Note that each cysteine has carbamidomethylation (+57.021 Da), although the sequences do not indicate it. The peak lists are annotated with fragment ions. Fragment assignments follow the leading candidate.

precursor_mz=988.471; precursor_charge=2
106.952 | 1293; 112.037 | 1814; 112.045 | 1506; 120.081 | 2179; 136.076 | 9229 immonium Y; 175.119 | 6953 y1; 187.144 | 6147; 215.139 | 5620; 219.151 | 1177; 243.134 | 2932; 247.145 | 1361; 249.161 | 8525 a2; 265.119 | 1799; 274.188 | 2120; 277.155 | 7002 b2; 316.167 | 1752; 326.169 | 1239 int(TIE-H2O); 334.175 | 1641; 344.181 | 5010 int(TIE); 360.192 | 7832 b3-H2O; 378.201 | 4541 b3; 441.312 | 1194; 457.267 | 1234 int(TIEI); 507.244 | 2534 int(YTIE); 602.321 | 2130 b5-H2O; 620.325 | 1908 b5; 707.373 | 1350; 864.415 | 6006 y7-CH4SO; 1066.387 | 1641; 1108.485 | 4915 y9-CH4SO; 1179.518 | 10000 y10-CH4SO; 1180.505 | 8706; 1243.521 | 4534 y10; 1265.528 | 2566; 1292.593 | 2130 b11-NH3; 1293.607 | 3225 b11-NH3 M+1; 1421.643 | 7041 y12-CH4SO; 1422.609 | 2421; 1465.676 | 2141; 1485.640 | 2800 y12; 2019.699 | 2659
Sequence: IYTIEIAEDNM[Oxidation]SYLER
Confidence: probable
Modified residues: oxidation on M11
Formula: C86H134N20O31S
Share of listed intensity explained: 65%
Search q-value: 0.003
Precursor neutral mass: 1974.927 Da
Order taken from the database: I1-Y2, A7-E15

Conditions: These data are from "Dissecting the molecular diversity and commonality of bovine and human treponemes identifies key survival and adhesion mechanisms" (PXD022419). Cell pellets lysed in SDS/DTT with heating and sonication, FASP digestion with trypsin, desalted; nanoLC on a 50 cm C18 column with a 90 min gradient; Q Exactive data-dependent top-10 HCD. Experimental condition: organism: Treponema pedis; material: cell pellet. Proteolysis: trypsin. The experiment used Q Exactive as its mass spectrometer.